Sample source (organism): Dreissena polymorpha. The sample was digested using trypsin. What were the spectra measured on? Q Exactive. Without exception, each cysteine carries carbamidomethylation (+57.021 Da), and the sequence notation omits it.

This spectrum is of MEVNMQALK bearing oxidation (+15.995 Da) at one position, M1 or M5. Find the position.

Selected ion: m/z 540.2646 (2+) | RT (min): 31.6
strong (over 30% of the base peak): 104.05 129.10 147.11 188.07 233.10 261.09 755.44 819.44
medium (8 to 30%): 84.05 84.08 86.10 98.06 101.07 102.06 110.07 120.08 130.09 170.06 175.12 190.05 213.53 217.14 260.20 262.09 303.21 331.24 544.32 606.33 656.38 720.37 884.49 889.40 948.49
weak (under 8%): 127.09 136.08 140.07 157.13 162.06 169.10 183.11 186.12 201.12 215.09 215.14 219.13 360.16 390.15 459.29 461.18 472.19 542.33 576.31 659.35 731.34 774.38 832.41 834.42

The position is M5, as in MEVNM(+15.99)QALK. Checked against b2 at 261.09, y6 at 720.37 and y7 at 819.44: M5 fits, no fit for M1.

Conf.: 0.99
Assigned peaks:
| m/z | ion |
|---|---|
| 84.05 | Imm-E-H2O |
| 84.08 | Imm-K-NH3 |
| 86.10 | Imm-L/I |
| 101.07 | Imm-Q |
| 102.06 | Imm-E |
| 104.05 | Imm-M |
| 129.10 | y1-H2O |
| 130.09 | y1-NH3 |
| 147.11 | y1 |
| 233.10 | a2 |
| 260.20 | y2 |
| 261.09 | b2 |
| 331.24 | y3 |
| 360.16 | b3 |
| 390.15 | int(NM(+15.99)Q) |
| 459.29 | y4 |
| 461.18 | int(NM(+15.99)QA) |
| 542.33 | y5-CH4SO |
| 606.33 | y5 |
| 656.38 | y6-CH4SO |
| 720.37 | y6 |
| 755.44 | y7-CH4SO |
| 819.44 | y7 |
| 884.49 | y8-CH4SO |
| 948.49 | y8 |